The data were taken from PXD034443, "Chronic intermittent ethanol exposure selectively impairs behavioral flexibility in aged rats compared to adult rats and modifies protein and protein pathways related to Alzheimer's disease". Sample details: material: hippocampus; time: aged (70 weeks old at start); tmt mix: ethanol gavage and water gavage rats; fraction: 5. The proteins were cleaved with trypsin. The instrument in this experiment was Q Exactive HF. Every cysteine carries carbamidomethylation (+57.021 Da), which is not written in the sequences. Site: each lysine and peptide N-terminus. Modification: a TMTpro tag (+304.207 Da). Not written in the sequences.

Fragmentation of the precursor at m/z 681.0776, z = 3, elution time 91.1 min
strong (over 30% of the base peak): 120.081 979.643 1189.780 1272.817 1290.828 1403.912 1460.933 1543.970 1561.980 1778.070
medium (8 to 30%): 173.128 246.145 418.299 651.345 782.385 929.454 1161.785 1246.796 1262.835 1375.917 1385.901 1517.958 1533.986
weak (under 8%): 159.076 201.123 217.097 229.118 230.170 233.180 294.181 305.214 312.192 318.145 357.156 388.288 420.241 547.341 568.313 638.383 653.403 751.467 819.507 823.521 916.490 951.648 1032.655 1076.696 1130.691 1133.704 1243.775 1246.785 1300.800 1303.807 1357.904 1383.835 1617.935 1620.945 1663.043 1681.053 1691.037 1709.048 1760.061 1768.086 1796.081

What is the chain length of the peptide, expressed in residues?
Its length is 13 residues.

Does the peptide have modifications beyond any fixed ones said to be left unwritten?
None to report.

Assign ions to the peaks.
246.145	y(2)
418.299	b(1)
547.341	b(2)
979.643	b(3)
1076.696	b(4)
1189.780	b(5)
1290.828	b(6)
1403.912	b(7)
1460.933	b(8)
1561.980	b(9)
1709.048	b(10)
1796.081	b(11)
229.118	y(2)-NH3
1272.817	b(6)-H2O
1385.901	b(7)-H2O
1543.970	b(9)-H2O
1691.037	b(10)-H2O
1778.070	b(11)-H2O
951.648	a(3)
1161.785	a(5)
1262.835	a(6)
1375.917	a(7)
1533.986	a(9)
1681.053	a(10)
1768.086	a(11)
159.076	internal GT
173.128	internal SL-CO
201.123	internal SL
294.181	internal PLT-H2O
312.192	internal PLT
120.081	Imm-F
305.214	intact tag

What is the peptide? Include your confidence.
#1 LEKPLTIGTFSLN - high, 99%